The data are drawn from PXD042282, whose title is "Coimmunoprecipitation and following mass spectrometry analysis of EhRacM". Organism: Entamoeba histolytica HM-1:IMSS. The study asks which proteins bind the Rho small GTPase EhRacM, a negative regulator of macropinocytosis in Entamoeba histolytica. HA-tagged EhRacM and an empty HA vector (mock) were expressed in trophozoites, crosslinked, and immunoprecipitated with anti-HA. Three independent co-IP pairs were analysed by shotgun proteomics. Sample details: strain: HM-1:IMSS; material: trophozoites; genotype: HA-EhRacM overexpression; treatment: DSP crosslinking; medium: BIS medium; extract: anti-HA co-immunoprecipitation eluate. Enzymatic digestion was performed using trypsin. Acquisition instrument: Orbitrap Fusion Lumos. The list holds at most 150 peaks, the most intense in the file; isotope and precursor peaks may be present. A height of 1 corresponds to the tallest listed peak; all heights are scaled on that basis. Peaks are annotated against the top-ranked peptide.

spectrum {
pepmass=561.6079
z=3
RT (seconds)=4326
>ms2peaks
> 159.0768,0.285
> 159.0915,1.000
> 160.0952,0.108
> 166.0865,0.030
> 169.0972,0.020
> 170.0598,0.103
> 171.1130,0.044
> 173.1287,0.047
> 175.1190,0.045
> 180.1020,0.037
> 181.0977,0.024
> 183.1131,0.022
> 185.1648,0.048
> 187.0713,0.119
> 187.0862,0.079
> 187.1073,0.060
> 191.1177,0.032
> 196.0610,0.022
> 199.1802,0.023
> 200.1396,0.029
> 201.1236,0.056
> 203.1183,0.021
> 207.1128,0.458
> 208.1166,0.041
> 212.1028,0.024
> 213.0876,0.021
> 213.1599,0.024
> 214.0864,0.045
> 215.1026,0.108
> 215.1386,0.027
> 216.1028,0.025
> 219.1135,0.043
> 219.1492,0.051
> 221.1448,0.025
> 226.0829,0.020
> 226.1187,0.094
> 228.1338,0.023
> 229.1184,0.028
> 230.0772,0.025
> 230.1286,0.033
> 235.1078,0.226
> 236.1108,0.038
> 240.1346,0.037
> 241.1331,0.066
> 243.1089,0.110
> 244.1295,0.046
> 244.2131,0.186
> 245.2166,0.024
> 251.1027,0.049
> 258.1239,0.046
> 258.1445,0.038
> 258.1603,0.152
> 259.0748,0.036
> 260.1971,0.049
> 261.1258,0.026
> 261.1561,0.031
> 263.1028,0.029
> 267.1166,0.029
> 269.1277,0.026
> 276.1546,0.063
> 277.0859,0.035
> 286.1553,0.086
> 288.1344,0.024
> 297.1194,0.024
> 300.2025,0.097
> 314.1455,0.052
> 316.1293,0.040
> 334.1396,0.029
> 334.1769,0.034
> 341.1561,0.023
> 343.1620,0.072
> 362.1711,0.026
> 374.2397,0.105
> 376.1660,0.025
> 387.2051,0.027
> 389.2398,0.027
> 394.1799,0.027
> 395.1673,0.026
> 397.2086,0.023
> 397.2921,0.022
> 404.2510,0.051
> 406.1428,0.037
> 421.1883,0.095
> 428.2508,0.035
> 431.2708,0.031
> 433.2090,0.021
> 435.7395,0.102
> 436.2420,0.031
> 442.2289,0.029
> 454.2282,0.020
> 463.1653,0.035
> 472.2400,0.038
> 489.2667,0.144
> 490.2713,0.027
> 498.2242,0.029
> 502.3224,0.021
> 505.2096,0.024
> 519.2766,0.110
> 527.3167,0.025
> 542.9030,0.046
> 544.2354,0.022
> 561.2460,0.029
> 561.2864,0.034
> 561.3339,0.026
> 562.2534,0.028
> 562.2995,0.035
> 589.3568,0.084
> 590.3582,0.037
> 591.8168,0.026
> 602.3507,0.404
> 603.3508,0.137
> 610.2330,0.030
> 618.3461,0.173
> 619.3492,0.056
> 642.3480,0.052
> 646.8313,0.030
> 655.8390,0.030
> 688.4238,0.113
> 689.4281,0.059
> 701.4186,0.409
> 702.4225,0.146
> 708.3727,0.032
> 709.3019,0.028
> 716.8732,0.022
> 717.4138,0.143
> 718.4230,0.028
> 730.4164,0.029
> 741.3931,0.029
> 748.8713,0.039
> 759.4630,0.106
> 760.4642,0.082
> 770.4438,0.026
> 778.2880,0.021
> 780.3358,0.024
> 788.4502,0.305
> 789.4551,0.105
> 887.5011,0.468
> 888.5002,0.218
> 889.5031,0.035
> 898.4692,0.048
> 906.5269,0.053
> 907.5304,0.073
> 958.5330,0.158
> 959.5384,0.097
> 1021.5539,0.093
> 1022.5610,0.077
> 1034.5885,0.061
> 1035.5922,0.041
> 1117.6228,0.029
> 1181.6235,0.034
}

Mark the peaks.
159.0768 [a2], 159.0915 [imm(W)], 160.0952 [imm(W) M+1], 187.0713 [b2], 258.1445 [y2-H2O], 276.1546 [y2], 394.1799 [int M(ox)FV], 404.2510 [y3], 463.1653 [int WEM(ox)], 472.2400 [int VDKE], 519.2766 [y4], 610.2330 [int WEM(ox)F], 618.3461 [y5], 619.3492 [y5 M+1], 646.8313 [y11-H2O++], 655.8390 [y11++], 716.8732 [y12-CH4SO++], 717.4138 [y6], 718.4230 [y6 M+1], 748.8713 [y12++], 770.4438 [y7-H2O], 778.2880 [b6-H2O], 788.4502 [y7], 789.4551 [y7 M+1], 1034.5885 [y9], 1035.5922 [y9 M+1], 1117.6228 [y10-CH4SO], 1181.6235 [y10]

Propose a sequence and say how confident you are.
GEWEM(ox)FVAVVDKEK
Confidence: near certain, 99%
Probably co-isolated: VDFAVSLLEK [z=2] - 215.1026 [b2], 362.1711 [b3], 389.2398 [y3], 433.2090 [b4], 502.3224 [y4], 589.3568 [y5], 688.4238 [y6], 759.4630 [y7], 906.5269 [y8], 1021.5539 [y9]